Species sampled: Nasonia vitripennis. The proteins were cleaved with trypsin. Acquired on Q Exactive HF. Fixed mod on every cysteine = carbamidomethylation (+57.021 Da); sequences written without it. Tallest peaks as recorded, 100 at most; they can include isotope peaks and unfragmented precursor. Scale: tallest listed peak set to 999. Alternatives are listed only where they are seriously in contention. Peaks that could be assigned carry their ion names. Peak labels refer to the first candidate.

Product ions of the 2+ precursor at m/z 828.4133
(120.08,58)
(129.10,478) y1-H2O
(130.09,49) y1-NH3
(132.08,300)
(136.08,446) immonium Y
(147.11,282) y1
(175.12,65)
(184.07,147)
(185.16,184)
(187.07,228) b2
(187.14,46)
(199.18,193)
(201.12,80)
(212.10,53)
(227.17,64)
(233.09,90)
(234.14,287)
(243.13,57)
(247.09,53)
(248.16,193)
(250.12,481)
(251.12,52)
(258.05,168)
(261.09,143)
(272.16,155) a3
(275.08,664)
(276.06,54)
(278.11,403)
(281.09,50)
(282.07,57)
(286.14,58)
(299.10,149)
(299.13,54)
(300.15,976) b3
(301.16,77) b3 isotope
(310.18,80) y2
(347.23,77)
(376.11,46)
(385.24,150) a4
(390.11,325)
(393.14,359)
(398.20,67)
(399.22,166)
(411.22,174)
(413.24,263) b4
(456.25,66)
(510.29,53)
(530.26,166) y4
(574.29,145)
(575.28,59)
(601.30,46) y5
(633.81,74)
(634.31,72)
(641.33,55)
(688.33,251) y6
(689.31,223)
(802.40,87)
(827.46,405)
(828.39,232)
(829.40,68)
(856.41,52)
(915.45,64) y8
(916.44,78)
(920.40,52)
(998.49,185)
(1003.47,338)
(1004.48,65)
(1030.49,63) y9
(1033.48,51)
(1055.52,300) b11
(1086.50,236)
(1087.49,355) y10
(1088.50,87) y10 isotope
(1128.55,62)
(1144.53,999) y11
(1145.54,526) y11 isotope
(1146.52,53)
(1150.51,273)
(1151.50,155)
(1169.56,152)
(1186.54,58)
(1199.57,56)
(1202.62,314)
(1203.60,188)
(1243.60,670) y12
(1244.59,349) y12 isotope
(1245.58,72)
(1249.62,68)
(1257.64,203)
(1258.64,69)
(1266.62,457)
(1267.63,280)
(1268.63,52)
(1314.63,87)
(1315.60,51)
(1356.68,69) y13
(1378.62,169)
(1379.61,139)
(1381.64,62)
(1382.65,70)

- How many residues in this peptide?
  16 residues long.

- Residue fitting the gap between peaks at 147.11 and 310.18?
  Difference 163.07, in line with tyrosine (Y) (residue mass 163.06).

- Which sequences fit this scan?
  GEIIVGGDNISAGYYK
How sure: 0.90
Probably mixed in: NYDIM(ox)SNIDYYTK (2+), giving y2 248.16 | b2 278.11 | b3 393.14 | y3 411.22 | y4 574.29 | y5 689.31 | y6 802.40 | y7 916.44 | y8 1003.47 | y9 1150.51 | y11 1378.62